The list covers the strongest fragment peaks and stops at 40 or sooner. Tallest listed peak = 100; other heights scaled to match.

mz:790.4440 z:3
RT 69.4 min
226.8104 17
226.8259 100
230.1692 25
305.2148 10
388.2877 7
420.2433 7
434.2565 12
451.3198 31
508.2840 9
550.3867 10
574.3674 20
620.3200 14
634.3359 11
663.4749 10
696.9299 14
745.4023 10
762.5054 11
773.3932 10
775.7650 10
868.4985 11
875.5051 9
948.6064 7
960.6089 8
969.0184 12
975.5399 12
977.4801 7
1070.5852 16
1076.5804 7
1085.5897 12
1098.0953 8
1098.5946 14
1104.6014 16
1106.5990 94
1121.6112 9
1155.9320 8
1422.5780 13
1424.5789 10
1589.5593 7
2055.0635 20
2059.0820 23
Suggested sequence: (tmtpro)-EADLEDRIYPTPLTK(tmtpro), 0.90
Formula: C94[13C]14H175N21[15N]4O33
Precursor error: -1.4 ppm
Source protein: Uncharacterized protein (Bd1012, Q6MP53)
Peaks accounted for: 451.3198 -> y1, 762.5054 -> y4, 960.6089 -> y6, 696.9299 -> y9++, 875.5051 -> y12++, 434.2565 -> b1, 620.3200 -> b3, 977.4801 -> b6, 305.2148 -> cleaved tag

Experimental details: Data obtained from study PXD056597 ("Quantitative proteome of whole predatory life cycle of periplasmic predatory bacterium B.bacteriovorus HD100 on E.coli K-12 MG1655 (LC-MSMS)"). The sample is from Bdellovibrio bacteriovorus HD100. Sample details: strain: HD100 and K-12 MG1655; material: cell pellet; genotype: wild type; medium: Ca/HEPES buffer. Proteolytic enzyme: trypsin. Note that the instrument was Orbitrap Fusion Lumos.